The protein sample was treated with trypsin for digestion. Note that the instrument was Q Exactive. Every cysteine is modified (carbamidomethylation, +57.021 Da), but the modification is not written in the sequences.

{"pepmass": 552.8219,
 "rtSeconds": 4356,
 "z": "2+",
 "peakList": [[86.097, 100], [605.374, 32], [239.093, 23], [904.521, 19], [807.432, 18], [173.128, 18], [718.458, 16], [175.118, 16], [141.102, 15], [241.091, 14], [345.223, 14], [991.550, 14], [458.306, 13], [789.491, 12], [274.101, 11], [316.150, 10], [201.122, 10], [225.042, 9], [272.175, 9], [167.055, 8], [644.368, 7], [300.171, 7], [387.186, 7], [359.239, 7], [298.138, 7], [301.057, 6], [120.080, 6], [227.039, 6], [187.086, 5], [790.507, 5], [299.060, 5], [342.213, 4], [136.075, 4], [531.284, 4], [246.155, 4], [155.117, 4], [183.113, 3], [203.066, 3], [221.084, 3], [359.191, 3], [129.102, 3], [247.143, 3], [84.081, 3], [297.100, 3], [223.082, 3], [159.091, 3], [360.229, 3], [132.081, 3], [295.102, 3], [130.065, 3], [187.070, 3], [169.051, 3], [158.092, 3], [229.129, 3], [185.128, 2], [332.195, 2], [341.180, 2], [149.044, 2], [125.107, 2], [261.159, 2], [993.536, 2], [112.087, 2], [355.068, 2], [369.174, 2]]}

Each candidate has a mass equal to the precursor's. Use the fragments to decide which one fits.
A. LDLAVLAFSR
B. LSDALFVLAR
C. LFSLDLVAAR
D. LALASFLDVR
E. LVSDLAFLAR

B.

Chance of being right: 99%
Interpreted peaks:
86.10,L/I immonium
112.09,R-NH3 immonium
120.08,F immonium
158.09,y1-NH3
173.13,a2
175.12,y1
183.11,b2-H2O
185.13,int AL
187.07,int DA
201.12,b2
203.07,int SD
229.13,y2-NH3
246.16,y2
247.14,int FV
261.16,int LF
274.10,int SDA
298.14,b3-H2O
316.15,b3
332.20,int ALF
342.21,y3-NH3
359.19,a4
359.24,y3
360.23,int LFV
369.17,b4-H2O
387.19,b4
458.31,y4
605.37,y5
718.46,y6
789.49,y7
904.52,y8
991.55,y9
Further peaks fit a co-eluting peptide: LWYLADGIR (2+, m/z 553.80): b2 300.17, y3 345.22, y5 531.28, y6 644.37, y7 807.43